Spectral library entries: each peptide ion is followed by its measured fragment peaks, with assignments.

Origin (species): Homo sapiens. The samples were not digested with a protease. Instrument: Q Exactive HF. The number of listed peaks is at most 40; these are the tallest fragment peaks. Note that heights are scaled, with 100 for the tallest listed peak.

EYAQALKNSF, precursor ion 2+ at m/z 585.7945
[86.0970,100%] = immonium L/I
[265.1190,79%] = a2
[129.1030,76%]
[136.0760,62%] = immonium Y
[199.1810,44%]
[120.0810,43%] = immonium F
[182.0820,37%]
[247.1080,35%]
[84.0820,32%] = immonium K-NH3
[495.2570,32%] = y4
[679.3810,30%] = y6
[166.0870,29%] = y1
[659.2170,29%]
[227.1760,28%]
[293.1130,27%] = b2
[200.1030,23%] = int AQ
[84.0450,23%] = immonium E-H2O
[130.7870,22%]
[878.4670,22%] = y8
[83.7020,21%]
[89.0600,21%]
[608.3410,19%] = y5
[269.1130,17%]
[101.0720,15%] = immonium Q
[790.4150,15%] = y7-NH3
[249.1600,15%]
[102.0560,14%] = a1
[275.1030,14%] = b2-H2O
[346.1400,14%] = b3-H2O
[545.2360,13%] = b5-H2O
[804.4750,13%]
[662.3520,12%] = y6-NH3
[253.1190,12%] = y2
[474.1990,11%] = b4-H2O
[133.0860,11%]
[110.0720,11%]
[691.3900,11%]
[271.1410,10%] = int AQA
[363.1670,10%] = int YAQ
[100.1130,10%]
Chance of being right: 99%

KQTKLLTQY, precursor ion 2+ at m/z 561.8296
[129.1020,100%]
[84.0810,82%] = immonium K-NH3
[86.0970,40%] = immonium L/I
[316.1500,39%]
[201.1230,21%]
[136.0760,21%] = immonium Y
[182.0810,19%] = y1
[143.1180,17%]
[459.2190,16%]
[239.1500,14%] = b2-H2O
[292.1290,14%] = y2-H2O
[293.1130,14%] = y2-NH3
[229.1180,13%]
[87.0450,12%]
[130.7870,11%]
[83.7030,11%]
[101.0710,11%] = immonium Q
[165.0550,11%]
[84.0450,10%] = immonium Q-NH3
[173.1290,9%]
[133.0860,7%]
[130.7970,7%]
[240.1340,7%] = b2-NH3
[130.7740,6%]
[209.0130,6%]
[866.4950,6%] = y7
[813.5140,5%] = b7
[371.2280,5%]
[110.0720,5%]
[712.4720,5%] = b6
[257.1610,5%] = b2
[89.0600,5%]
[710.4170,5%]
[584.3760,5%]
[199.2170,4%]
[247.1290,4%]
[471.2910,4%] = b8^2+
[83.6960,4%]
[523.1440,4%]
[433.2590,4%]
Chance of being right: 99%